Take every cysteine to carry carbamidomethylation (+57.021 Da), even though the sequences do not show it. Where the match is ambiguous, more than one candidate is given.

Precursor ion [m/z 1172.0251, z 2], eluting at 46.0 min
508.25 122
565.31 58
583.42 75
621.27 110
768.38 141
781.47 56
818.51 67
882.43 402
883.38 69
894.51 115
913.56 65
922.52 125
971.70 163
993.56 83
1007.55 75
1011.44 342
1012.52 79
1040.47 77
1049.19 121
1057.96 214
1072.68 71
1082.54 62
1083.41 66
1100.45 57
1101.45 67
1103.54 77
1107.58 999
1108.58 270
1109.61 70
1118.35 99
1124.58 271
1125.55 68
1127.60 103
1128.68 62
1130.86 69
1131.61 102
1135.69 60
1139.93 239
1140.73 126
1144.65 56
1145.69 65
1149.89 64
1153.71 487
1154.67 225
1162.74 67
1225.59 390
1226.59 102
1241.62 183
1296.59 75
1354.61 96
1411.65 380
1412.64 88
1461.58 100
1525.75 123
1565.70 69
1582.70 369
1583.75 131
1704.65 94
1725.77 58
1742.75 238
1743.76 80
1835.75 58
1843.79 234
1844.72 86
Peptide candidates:
* EVGDVTCGNGETLENFLM(+15.99)VDK: 99%
Molecular formula: C97H155N25O38S2 | Mass error: -2.1 ppm | Share of listed intensity explained: 65% | Neutral mass: 2342.036 Da | Order not fixed by the main ion series: G3-V5, M18-K21
Identified fragments: 1107.58 = y20^2+, 882.43 = y7, 1225.59 = y10, 1411.65 = y12, 1582.70 = y14, 1011.44 = y8, 1124.58 = y9, 1742.75 = y15, 1843.79 = y16, 1057.96 = y19^2+, 768.38 = y6, 1583.75 = y14 iso1, 922.52 = y16^2+, 1525.75 = y13, 508.25 = y4, 1049.19 = y19-H2O^2+, 621.27 = y5, 1226.59 = y10 iso1, 1461.58 = b14, 1118.35 = b11, 1354.61 = y11, 1704.65 = b16-H2O, 1412.64 = y12 iso1, 1844.72 = y16 iso1, 1743.76 = y15 iso1, 1012.52 = y8 iso1, 883.38 = y7 iso1, 1565.70 = y14-NH3, 1125.55 = y9 iso1, 818.51 = b8, 1101.45 = b11-NH3, 913.56 = y16-H2O^2+, 1835.75 = b17, 1725.77 = y15-NH3, 1100.45 = b11-H2O

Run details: Sample conditions: run type: standard; material: synthetic tryptic peptide pool. These are CID spectra acquired on Orbitrap Fusion ETD. Fragment masses are of low resolution, good to about 0.5 m/z. These are synthetic peptides, not a digest.